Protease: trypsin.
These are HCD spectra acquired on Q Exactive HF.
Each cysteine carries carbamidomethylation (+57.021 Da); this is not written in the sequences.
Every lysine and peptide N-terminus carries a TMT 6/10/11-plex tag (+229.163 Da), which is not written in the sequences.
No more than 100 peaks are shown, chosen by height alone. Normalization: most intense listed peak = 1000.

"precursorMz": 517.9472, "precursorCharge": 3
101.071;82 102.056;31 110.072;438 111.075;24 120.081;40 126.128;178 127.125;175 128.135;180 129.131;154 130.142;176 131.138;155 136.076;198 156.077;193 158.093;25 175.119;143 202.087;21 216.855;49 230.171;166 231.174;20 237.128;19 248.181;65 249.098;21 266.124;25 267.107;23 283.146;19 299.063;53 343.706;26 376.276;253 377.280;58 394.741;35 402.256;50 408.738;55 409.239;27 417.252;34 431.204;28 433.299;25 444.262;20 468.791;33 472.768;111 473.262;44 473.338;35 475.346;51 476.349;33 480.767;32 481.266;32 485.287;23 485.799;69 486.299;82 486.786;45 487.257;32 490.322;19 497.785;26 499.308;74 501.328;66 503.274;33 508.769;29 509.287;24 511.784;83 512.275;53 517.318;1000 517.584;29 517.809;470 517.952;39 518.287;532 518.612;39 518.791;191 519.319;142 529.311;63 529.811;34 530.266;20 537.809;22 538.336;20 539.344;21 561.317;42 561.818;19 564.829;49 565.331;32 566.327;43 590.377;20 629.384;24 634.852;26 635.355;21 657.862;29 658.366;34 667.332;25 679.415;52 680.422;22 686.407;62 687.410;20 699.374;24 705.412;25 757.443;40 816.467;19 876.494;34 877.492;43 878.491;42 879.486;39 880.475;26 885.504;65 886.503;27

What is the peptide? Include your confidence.
- ATVQGAQHVFQH 99%

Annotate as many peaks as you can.
immonium Q (101.071) | immonium H (110.072) | immonium H M+1 (111.075) | immonium F (120.081) | reporter ion (126.128) | reporter ion (127.125) | reporter ion (128.135) | reporter ion (129.131) | reporter ion (130.142) | reporter ion (131.138) | y1 (156.077) | intact tag (230.171) | intact tag M+1 (231.174) | y2-H2O (266.124) | y2-NH3 (267.107) | b2 (402.256) | y3 (431.204) | b3 (501.328) | b8-NH3++ (503.274) | b8++ (511.784) | precursor-NH3+++ (512.275) | b9++ (561.317) | b9++ M+1 (561.818) | b4 (629.384) | b10++ (634.852) | b10++ M+1 (635.355) | y5 (667.332) | b5 (686.407) | b5 M+1 (687.410) | b6 (757.443) | b7 (885.504) | b7 M+1 (886.503)

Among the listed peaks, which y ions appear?
y1, y3 and y5.

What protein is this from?
Bleomycin hydrolase (Blmh, P70645), residues 44 to 55.